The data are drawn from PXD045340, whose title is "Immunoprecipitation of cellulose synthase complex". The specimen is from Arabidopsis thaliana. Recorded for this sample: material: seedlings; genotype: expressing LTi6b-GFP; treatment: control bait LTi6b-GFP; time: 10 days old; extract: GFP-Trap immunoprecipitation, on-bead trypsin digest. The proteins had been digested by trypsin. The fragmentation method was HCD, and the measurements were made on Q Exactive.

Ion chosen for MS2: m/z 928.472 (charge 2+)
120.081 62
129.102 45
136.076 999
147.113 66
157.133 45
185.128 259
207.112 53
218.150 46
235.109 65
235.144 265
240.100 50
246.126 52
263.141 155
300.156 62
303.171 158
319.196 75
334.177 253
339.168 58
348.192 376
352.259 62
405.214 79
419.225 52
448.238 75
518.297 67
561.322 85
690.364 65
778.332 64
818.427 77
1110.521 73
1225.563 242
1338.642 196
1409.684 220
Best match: LAYVALDYEQELETAK (confident, 99%)
Mods: none; Matched intensity: 88%; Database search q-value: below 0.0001; Protein: Actin-7 (ACT7, P53492); Protein positions: 218-233; Species: Arabidopsis thaliana; Neutral mass: 1854.929 Da; Order not shown by the fragments: L1-A2, Y8-E9
Fragment annotation: 129.102 (y1-H2O); 136.076 (imm. Y); 147.113 (y1); 157.133 (a2); 185.128 (b2); 207.112 (internal AY-CO); 218.150 (y2); 235.109 (internal AY); 235.144 (internal YV-CO); 263.141 (internal YV); 300.156 (internal ALD); 319.196 (y3); 334.177 (internal AYV); 348.192 (b3); 405.214 (internal AYVA); 448.238 (y4); 518.297 (b5); 561.322 (y5); 690.364 (y6); 818.427 (y7); 1110.521 (y9); 1225.563 (y10); 1338.642 (y11); 1409.684 (y12)